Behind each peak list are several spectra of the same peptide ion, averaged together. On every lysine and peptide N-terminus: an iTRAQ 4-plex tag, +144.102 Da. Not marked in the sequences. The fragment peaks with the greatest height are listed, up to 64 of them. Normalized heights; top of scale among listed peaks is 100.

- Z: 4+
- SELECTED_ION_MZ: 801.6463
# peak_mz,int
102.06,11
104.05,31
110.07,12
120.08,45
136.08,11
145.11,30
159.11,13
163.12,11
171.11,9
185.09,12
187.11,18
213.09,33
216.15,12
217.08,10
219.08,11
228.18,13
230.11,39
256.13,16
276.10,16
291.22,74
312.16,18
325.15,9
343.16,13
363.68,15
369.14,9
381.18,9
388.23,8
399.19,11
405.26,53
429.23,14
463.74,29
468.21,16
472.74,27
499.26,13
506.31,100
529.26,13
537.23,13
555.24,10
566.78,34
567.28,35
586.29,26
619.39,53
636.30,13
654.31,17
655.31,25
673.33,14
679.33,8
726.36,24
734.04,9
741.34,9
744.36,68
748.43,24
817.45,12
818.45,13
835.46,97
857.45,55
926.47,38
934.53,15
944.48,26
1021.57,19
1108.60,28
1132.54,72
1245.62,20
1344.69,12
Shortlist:
1) APGESSAISMGIVSVSS(ph)PDVSSVSELTNK	60%
2) APGESSAISMGIVSVS(ph)SPDVSSVSELTNK	20%
3) APGESSAISMGIVS(ph)VSSPDVSSVSELTNK	20%
The site of the modification is ambiguous.
Taxon: Mus musculus
Annotated peaks, taking the likeliest candidate:
102.06 Imm-E
104.05 Imm-M
145.11 tag ion
159.11 int(VS-CO)
171.11 int(GI)
185.09 int(PD-CO)
187.11 int(VS)
213.09 int(PD)
216.15 b1+
217.08 int(ES)
219.08 int(SM)
276.10 int(SMG)
291.22 y1+
312.16 int(PDV)
388.23 y2-NH3+
399.19 int(PDVS)
405.26 y2+
499.26 b4+
506.31 y3+
586.29 b5+
619.39 y4+
655.31 b6-H2O+
673.33 b6+
726.36 b7-H2O+
744.36 b7+
748.43 y5+
817.45 y6-H2O+
818.45 y6-NH3+
835.46 y6+
857.45 b8+
926.47 b9-H2O+
934.53 y7+
944.48 b9+
1021.57 y8+
1108.60 y9+
1132.54 b11+
1245.62 b12+
1344.69 b13+

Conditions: The biological source of the sample is Mus musculus. Fragment ions were generated by HCD.